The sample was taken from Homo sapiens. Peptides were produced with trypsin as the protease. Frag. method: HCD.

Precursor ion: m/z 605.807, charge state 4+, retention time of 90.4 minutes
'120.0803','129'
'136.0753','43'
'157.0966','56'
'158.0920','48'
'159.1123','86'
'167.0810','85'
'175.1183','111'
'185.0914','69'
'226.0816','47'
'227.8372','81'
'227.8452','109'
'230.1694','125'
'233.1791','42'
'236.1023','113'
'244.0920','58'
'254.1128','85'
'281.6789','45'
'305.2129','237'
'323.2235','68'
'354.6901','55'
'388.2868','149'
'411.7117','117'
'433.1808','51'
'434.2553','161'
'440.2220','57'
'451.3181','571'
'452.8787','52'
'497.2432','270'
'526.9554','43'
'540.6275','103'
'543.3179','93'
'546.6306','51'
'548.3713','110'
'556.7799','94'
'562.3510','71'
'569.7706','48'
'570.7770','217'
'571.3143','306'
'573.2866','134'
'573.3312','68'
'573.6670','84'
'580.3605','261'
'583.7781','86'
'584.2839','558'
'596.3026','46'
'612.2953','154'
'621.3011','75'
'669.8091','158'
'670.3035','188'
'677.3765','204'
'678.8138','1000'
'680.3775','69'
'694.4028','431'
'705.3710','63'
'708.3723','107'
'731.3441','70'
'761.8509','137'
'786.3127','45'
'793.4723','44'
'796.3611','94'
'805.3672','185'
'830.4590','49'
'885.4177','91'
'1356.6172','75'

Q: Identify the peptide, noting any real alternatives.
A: (+304.21)-EHHNGNFTDPSSVNEK(+304.21)
Probability correct: 0.99
Alternative assignments: n/a

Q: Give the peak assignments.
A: 120.0803 = F immonium, 157.0966 = int PS-CO, 167.0810 = int PS-H2O, 185.0914 = int PS, 226.0816 = int NE-H2O, 244.0920 = int NE, 281.6789 = y(2)-H2O 2+, 305.2129 = tag ion, 354.6901 = b(3) 2+, 411.7117 = b(4) 2+, 433.1808 = int NGNF, 434.2553 = b(1), 440.2220 = b(5) 2+, 451.3181 = y(1), 452.8787 = b(9) 3+, 497.2432 = b(6) 2+, 543.3179 = a(2), 562.3510 = y(2)-H2O, 570.7770 = b(7) 2+, 571.3143 = b(2), 580.3605 = y(2), 612.2953 = b(8)-H2O 2+, 621.3011 = b(8) 2+, 669.8091 = b(9)-H2O 2+, 670.3035 = b(9)-NH3 2+, 677.3765 = y(3)-NH3, 678.8138 = b(9) 2+, 680.3775 = a(3), 694.4028 = y(3), 708.3723 = b(3), 761.8509 = b(11)-H2O 2+, 793.4723 = y(4), 805.3672 = b(12)-H2O 2+, 1356.6172 = b(9)

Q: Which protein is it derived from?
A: Vacuole membrane protein 1 (VMP1, Q96GC9), residues 18 to 33.

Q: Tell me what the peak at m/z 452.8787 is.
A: m/z 452.8787, ion b(9) 3+, the first 9 residues (EHHNGNFTD), charge 3+.